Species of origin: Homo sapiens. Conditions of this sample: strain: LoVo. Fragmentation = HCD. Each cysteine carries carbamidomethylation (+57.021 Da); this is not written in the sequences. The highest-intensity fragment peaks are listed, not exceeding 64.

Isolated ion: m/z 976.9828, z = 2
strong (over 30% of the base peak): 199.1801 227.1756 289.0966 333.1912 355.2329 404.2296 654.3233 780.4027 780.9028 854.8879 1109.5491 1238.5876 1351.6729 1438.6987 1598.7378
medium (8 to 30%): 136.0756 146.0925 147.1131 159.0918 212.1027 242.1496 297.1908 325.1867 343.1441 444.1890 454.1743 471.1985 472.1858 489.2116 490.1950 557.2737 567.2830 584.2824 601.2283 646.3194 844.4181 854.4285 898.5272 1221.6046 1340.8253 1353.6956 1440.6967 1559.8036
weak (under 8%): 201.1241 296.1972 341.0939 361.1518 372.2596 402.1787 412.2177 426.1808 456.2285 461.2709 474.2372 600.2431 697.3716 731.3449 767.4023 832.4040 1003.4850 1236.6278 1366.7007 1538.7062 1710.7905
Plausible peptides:
1) ILQCSIEMPNISYAWK (0.99)
Modifications: only the fixed ones
Elemental formula: C88H137N21O25S2
Share of listed intensity explained: 72%
Bond coverage: 12 of 15
Protein match: Nucleolar RNA helicase 2 (DDX21, Q9NR30)
Precursor neutral mass: 1951.951 Da
Residues the ladder does not order: M8-N10
Assignments:
y10	1238.59
y9	1109.55
b3	355.23
y12	1438.70
y5	654.32
y13	1598.74
a2	199.18
b2	227.18
y3	404.23
y11	1351.67
y2	333.19
y14-H2O(2+)	854.89
QC internal	289.10
imm(Y)	136.08
EMPN internal	472.19
imm(W)	159.09
LQ internal	242.15
y4	567.28
b5-H2O	584.28
PNI internal	325.19
MPN internal	343.14
PN internal	212.10
PNISYA internal	646.32
y1	147.11
b7	844.42
CSIE internal	490.20
LQCS internal	489.21
SI internal	201.12
CSI internal	361.15
y6	767.40
MPNI internal	456.23
b6-H2O	697.37
PNIS internal	412.22
LQC internal	402.18